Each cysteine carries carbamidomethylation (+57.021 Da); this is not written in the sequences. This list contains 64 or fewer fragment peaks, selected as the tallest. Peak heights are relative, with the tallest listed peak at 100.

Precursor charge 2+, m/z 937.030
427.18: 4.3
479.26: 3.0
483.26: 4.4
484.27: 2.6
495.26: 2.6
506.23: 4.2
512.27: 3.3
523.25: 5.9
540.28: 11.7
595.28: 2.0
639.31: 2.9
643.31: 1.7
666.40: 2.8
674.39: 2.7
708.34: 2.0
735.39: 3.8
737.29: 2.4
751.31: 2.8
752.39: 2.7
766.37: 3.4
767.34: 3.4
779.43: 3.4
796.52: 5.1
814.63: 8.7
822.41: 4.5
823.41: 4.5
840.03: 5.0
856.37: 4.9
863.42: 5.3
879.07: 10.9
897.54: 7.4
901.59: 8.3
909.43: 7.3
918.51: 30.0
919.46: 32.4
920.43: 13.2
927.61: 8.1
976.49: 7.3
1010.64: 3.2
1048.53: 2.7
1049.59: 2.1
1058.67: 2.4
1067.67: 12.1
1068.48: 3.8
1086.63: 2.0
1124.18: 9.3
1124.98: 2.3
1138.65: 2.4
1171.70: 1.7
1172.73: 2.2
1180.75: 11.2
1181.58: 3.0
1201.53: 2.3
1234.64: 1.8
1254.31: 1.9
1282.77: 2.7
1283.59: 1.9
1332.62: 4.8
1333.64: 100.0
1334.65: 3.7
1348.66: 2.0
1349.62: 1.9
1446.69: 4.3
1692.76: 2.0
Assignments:
- 427.18: b4
- 512.27: a5
- 523.25: b5-NH3
- 540.28: b5
- 735.39: y5
- 766.37: b7-H2O
- 863.42: y6
- 897.54: b8
- 976.49: y7
- 1010.64: b9
- 1138.65: b10
- 1333.64: y10
- 1334.65: y10 isotope
- 1692.76: b14
What it could be:
1. LANQIPFIIQYFMLR(+6) | 0.85
Share of listed intensity explained: 38%; Taxon: Homo sapiens; Stretches of unproven order: L1-Q4, P6-I8, Y11-L14

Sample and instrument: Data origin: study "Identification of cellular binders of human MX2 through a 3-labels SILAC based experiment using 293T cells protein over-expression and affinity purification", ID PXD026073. Sample: Homo sapiens. Sample conditions: strain: 293T; material: cell lysate; extract: streptavidin affinity purification. Cleavage enzyme: trypsin. MS/MS acquired on LTQ Orbitrap Velos. MS2 resolution: low (0.5 m/z tolerance).